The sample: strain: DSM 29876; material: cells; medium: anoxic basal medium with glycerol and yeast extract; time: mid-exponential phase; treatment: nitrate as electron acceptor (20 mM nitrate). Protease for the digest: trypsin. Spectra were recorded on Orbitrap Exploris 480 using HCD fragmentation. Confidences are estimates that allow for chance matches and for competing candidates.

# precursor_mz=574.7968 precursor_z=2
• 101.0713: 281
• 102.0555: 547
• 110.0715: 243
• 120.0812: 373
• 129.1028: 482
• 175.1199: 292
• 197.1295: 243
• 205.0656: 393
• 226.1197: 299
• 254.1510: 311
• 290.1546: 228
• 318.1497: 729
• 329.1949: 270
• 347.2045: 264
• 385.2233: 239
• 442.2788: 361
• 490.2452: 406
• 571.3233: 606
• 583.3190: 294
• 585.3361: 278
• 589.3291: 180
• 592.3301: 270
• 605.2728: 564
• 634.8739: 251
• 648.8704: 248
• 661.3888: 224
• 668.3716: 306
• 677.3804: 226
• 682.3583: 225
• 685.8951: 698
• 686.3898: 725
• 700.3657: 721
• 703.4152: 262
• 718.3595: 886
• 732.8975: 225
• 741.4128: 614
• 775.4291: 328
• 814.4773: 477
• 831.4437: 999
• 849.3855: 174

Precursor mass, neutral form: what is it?
Mass (neutral) 1147.579 Da, computed as (m/z − 1.00728) × 2.

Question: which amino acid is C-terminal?
R, that is, arginine.

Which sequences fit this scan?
{"M(ox)GLLLDMSPR": 0.99}

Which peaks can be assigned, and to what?
mz,ion
831.4437,y7
718.3595,y6
318.1497,b3
605.2728,y5
490.2452,y4
205.0656,b2
254.1510,b3-CH4SO
175.1199,y1
290.1546,a3